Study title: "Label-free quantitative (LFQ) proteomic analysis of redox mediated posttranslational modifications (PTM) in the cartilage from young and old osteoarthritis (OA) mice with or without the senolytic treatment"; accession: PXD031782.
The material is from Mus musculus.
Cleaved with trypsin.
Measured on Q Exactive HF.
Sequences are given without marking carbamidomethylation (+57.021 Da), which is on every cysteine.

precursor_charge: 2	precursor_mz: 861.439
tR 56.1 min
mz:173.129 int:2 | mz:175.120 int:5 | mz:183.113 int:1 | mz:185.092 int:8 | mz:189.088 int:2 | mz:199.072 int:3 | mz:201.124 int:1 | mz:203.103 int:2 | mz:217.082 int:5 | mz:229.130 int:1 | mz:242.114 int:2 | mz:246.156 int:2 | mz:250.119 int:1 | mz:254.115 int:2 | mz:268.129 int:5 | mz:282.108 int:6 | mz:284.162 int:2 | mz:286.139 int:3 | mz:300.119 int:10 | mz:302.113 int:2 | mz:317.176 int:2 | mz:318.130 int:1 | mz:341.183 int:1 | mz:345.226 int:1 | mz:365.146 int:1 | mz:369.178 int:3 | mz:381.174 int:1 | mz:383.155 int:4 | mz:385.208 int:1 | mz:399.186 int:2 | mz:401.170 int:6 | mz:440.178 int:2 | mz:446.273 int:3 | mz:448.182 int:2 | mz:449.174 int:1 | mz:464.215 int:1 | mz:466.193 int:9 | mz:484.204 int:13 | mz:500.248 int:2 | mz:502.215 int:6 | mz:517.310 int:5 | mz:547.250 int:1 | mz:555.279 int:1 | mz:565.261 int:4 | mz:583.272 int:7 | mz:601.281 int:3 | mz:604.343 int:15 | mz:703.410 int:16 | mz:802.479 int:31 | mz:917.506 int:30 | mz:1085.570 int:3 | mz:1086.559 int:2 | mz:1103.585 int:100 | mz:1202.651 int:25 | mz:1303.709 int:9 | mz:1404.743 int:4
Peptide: DTTTTVWDVVSATVAR (very strong)
Elemental formula: C74H120N20O27; Theoretical neutral mass: 1720.8632 Da; Explained intensity: 79%; Bond coverage: 14 of 15; Protein: Titin (Ttn, A2ASS6); Residues: 25153-25168; Order not shown by the fragments: D1-T2
Labelled peaks:
mz:173.129 int:2 (TV-CO internal) | mz:175.120 int:5 (y1) | mz:183.113 int:1 (TV-H2O internal) | mz:185.092 int:8 (TT-H2O internal) | mz:189.088 int:2 (a2) | mz:199.072 int:3 (b2-H2O) | mz:201.124 int:1 (TV internal) | mz:203.103 int:2 (TT internal) | mz:217.082 int:5 (b2) | mz:229.130 int:1 (y2-NH3) | mz:242.114 int:2 (unknown) | mz:246.156 int:2 (y2) | mz:250.119 int:1 (unknown) | mz:254.115 int:2 (unknown) | mz:268.129 int:5 (unknown) | mz:282.108 int:6 (unknown) | mz:284.162 int:2 (unknown) | mz:286.139 int:3 (unknown) | mz:300.119 int:10 (b3-H2O) | mz:302.113 int:2 (WD internal) | mz:317.176 int:2 (unknown) | mz:318.130 int:1 (b3) | mz:341.183 int:1 (unknown) | mz:345.226 int:1 (y3) | mz:365.146 int:1 (unknown) | mz:369.178 int:3 (unknown) | mz:381.174 int:1 (unknown) | mz:383.155 int:4 (unknown) | mz:385.208 int:1 (unknown) | mz:399.186 int:2 (unknown) | mz:401.170 int:6 (b4-H2O) | mz:440.178 int:2 (unknown) | mz:446.273 int:3 (y4) | mz:448.182 int:2 (unknown) | mz:449.174 int:1 (unknown) | mz:464.215 int:1 (unknown) | mz:466.193 int:9 (unknown) | mz:484.204 int:13 (unknown) | mz:500.248 int:2 (VWDV internal) | mz:502.215 int:6 (b5-H2O) | mz:517.310 int:5 (y5) | mz:547.250 int:1 (unknown) | mz:555.279 int:1 (unknown) | mz:565.261 int:4 (unknown) | mz:583.272 int:7 (unknown) | mz:601.281 int:3 (b6-H2O) | mz:604.343 int:15 (y6) | mz:703.410 int:16 (y7) | mz:802.479 int:31 (y8) | mz:917.506 int:30 (y9) | mz:1085.570 int:3 (y10-H2O) | mz:1086.559 int:2 (y10-NH3) | mz:1103.585 int:100 (y10) | mz:1202.651 int:25 (y11) | mz:1303.709 int:9 (y12) | mz:1404.743 int:4 (y13)